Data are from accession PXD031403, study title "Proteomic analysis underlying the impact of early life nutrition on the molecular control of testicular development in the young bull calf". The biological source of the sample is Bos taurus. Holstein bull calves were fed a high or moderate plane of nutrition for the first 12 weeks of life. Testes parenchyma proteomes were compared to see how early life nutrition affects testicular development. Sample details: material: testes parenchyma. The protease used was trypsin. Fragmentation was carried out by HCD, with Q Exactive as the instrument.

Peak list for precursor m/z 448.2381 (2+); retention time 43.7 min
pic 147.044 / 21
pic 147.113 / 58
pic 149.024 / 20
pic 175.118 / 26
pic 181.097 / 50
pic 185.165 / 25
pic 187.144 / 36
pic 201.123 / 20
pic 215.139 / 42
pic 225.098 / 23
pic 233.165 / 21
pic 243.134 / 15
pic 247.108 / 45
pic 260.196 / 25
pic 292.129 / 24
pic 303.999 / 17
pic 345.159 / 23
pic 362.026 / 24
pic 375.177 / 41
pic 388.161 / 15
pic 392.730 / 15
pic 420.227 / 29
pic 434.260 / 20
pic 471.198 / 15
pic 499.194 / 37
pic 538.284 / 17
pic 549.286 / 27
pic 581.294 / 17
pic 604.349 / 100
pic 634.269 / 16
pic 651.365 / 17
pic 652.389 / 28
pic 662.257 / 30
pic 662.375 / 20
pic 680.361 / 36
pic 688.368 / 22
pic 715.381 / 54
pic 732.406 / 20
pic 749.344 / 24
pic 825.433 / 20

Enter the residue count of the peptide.
The peptide is 7 residues long.

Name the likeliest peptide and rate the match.
YQALC[Carbamidomethyl]LK
Certainty: very strong

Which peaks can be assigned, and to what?
147.113 = y1, 260.196 = y2, 292.129 = b2, 345.159 = b3-H2O, 420.227 = y3, 604.349 = y5, 715.381 = y6-NH3, 732.406 = y6
Probable second peptide in the scan: EYSHYLDSSLK (3+, m/z 447.88): 434.260 = y4, 549.286 = y5, 662.375 = y6, 825.433 = y7